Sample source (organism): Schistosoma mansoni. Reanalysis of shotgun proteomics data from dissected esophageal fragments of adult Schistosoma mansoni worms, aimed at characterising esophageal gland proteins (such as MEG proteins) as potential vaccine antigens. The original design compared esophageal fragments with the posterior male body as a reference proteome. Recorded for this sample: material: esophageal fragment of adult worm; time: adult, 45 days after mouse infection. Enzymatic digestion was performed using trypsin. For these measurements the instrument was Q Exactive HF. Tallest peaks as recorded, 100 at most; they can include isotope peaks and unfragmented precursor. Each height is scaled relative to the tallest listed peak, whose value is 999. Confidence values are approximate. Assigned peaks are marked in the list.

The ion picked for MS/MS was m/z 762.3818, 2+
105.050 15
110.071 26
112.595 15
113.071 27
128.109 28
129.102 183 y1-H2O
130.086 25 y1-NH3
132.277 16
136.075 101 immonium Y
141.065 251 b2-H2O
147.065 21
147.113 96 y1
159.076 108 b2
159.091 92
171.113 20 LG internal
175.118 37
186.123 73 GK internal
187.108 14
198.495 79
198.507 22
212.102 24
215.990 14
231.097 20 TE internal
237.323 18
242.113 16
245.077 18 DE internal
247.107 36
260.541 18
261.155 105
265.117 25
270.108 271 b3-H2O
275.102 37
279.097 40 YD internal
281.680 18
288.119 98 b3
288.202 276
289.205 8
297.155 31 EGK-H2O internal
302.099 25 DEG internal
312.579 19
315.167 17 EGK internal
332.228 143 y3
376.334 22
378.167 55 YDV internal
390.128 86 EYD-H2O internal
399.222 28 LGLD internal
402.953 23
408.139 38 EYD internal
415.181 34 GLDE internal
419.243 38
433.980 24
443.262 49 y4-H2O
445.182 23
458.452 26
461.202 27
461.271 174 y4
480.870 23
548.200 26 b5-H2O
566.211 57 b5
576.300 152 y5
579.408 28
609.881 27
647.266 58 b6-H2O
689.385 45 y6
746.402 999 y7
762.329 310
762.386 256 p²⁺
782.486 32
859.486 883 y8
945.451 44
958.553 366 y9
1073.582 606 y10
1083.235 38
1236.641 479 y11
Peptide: GTEYDVLGLDEGKK (confidence 0.99)
Monoisotopic mass: 1522.7515 Da | Bonds covered: 11 of 13 | Order taken from the database: G1-T2, G12-K13